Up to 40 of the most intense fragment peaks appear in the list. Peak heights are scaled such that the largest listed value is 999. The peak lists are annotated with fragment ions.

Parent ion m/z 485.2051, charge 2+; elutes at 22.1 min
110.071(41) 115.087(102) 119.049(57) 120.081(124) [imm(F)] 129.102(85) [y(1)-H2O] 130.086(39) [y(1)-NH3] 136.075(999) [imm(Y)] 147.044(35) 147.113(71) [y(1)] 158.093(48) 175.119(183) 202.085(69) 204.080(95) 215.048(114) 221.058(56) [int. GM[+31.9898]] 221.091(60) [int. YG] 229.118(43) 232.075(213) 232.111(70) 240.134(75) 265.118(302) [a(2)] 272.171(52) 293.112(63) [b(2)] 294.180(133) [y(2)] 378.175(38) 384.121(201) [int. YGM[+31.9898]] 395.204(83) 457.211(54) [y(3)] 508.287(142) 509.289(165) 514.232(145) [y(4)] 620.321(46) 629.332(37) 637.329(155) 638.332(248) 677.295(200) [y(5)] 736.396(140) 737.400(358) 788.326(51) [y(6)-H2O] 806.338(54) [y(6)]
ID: YEYGM[+31.9898]FK (90%)
Modified residues: dioxidation on M5
Cleavages seen: 6 of 6
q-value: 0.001
Precursor neutral mass: 968.396 Da

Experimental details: The sample was digested using trypsin. Mass spectrometer: Q Exactive. Fragmentation method: HCD.